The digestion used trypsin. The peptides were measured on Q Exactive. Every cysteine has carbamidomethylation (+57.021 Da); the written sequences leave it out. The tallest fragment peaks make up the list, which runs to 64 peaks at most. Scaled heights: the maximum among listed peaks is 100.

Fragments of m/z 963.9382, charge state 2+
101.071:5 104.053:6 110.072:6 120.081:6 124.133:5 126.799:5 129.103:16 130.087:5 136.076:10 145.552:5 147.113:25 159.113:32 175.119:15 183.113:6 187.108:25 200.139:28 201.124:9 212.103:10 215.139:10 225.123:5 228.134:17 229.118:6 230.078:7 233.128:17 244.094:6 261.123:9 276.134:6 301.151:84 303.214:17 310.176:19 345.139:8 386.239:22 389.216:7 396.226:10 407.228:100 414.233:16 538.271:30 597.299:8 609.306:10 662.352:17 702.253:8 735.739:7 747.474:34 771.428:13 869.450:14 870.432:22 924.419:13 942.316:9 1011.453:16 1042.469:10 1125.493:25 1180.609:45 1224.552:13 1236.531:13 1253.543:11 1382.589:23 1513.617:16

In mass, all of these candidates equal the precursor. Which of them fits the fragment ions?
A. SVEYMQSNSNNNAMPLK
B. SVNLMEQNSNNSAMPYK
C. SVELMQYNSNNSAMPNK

Answer: B
b and y ions with a match: 2 for A, 14 for B and 2 for C.

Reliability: high
Fragment ions:
- y1, 147.113
- y2, 310.176
- y3, 407.228
- y4, 538.271
- y5, 609.306
- y8, 924.419
- y9, 1011.453
- y10, 1125.493
- y11, 1253.543
- y12, 1382.589
- y13, 1513.617
- b2, 187.108
- b3, 301.151
- b4, 414.233
- y1-H2O, 129.103
- y1-NH3, 130.087
- y3-H2O, 389.216
- y11-NH3, 1236.531
- b4-H2O, 396.226
- a2, 159.113
- a4, 386.239
- NL-CO internal, 200.139
- NL internal, 228.134
- PY-CO internal, 233.128
- PY internal, 261.123
- immonium Q, 101.071
- immonium M, 104.053
- immonium Y, 136.076